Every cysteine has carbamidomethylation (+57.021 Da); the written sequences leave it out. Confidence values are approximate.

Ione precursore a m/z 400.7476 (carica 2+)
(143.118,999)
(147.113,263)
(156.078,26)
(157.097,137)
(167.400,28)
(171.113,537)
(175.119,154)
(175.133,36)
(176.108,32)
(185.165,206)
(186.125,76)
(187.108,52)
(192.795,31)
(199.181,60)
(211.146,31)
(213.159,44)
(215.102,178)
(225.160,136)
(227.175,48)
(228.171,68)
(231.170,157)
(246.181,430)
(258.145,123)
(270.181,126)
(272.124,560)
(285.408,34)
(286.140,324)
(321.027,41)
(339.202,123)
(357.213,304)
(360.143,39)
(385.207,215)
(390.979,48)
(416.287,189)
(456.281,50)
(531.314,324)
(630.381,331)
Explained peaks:
147.113 y1 +K
246.181 y2 +V
416.287 y4 +GL
531.314 y5 +D
630.381 y6 +V
171.113 b2 +GL
270.181 b3 +V
385.207 b4 +D
228.171 y2-H2O
143.118 a2
357.213 a4
185.165 int LV-CO
187.108 int VD-CO
213.159 int LV
215.102 int VD
272.124 int VDG
286.140 int DGL
Proposed peptide: GLVDGLVK
Confidence: secure, 98%
Other candidates: none in contention
Chemical formula: C36H65N9O11
Precursor mass error: +0.4 ppm
Matched intensity: 78%
Cleavages seen: 5 of 7
Organism: Madurella mycetomatis
Neutral mass: 799.481 Da
Cleavage: one end was not made by the enzyme
Order taken from the database: G1-L2, G5-L6

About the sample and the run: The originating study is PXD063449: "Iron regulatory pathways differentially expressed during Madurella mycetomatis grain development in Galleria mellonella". The sample was taken from Madurella mycetomatis. Sample conditions: strain: MM55; material: mycelia; treatment: iron limitation; time: 7 days; medium: iron-deplete yeast nitrogen base with glucose and glutamine, pH 6.5; extract: SDS lysate, FASP tryptic digest. Digest: trypsin. Fragment spectra were generated by HCD and measured on Q Exactive.